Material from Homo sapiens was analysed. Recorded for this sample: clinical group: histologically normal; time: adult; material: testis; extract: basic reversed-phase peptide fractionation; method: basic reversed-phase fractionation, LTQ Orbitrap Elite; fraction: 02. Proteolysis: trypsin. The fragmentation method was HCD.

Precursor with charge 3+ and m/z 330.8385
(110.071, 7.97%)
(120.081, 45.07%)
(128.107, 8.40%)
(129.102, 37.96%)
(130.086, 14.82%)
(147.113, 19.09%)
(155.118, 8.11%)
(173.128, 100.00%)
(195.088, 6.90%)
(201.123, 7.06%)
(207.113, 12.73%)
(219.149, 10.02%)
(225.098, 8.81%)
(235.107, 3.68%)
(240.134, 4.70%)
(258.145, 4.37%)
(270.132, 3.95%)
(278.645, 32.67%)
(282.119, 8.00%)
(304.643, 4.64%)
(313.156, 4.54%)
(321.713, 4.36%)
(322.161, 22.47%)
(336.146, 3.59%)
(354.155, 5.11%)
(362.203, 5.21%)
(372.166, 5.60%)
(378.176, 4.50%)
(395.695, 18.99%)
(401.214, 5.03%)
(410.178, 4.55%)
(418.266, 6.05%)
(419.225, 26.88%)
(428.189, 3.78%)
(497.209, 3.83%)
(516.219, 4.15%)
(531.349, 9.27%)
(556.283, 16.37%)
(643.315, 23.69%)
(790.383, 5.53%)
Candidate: TVFSHGSQK
How sure: very high
Mods: none; Elemental formula: C43H67N13O14; Theoretical neutral mass: 989.4930 Da; Share of listed intensity explained: 86%; From protein: A-kinase anchor protein 3 (AKAP3, O75969); Order taken from the database: T1-V2, S7-Q8
Fragment ions: 147.113 -> y1, 362.203 -> y3, 419.225 -> y4, 556.283 -> y5, 278.645 -> y5 2+, 643.315 -> y6, 322.161 -> y6 2+, 790.383 -> y7, 395.695 -> y7 2+, 201.123 -> b2, 129.102 -> y1-H2O, 130.086 -> y1-NH3, 258.145 -> y2-NH3, 401.214 -> y4-H2O, 270.132 -> y5-NH3 2+, 313.156 -> y6-H2O 2+, 173.128 -> a2, 195.088 -> internal HG, 207.113 -> internal FS-CO, 225.098 -> internal SH, 235.107 -> internal FS, 282.119 -> internal SHG, 354.155 -> internal FSH-H2O, 372.166 -> internal FSH, 410.178 -> internal HGSQ, 110.071 -> H immonium, 120.081 -> F immonium